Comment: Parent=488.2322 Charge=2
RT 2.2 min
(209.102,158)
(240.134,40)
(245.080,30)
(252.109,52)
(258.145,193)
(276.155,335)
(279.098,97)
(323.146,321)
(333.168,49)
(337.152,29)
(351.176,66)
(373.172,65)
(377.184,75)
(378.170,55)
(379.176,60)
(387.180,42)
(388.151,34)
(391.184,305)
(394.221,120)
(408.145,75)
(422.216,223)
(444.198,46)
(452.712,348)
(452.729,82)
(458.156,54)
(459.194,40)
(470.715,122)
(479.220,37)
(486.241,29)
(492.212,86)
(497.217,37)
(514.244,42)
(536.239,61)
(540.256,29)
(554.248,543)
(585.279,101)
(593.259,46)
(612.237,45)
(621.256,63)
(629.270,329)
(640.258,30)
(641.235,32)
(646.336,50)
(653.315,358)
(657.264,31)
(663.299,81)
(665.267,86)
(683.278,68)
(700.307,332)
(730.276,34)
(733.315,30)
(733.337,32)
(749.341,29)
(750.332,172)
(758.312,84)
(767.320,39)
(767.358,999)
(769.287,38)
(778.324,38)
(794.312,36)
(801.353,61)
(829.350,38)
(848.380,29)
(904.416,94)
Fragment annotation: 276.155 is y2 +EK; 391.184 is y3 +D; 554.248 is y4 +Y; 653.315 is y5 +V; 767.358 is y6 +N; 904.416 is y7 +H; 452.712 is y7++; 209.102 is b2 +AH; 323.146 is b3 +N; 422.216 is b4 +V; 585.279 is b5 +Y; 700.307 is b6 +D; 829.350 is b7 +E; 258.145 is y2-H2O; 373.172 is y3-H2O; 536.239 is y4-H2O; 749.341 is y6-H2O; 750.332 is y6-NH3; 444.198 is y7-NH3++; 683.278 is b6-NH3; 394.221 is a4; 801.353 is a7; 479.220 is p-H2O++; 252.109 is int. HN; 279.098 is int. YD; 351.176 is int. HNV; 377.184 is int. NVY; 492.212 is int. NVYD; 514.244 is int. HNVY
Proposed sequence: AHNVYDEK
Posterior probability: 0.99
Not ruled out: none
PTMs: none
Molecular formula: C42H62N12O15
Theoretical neutral mass: 974.4458 Da
Matched intensity: 73%
Bonds covered: 7 of 7
Measured neutral mass: 974.450 Da
Order not fixed by the main ion series: none

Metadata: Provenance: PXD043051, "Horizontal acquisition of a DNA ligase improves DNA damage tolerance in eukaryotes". The sample derives from Adineta vaga. The sample: material: whole animal soluble protein extract. Digested with trypsin. What were the spectra measured on? timsTOF Pro.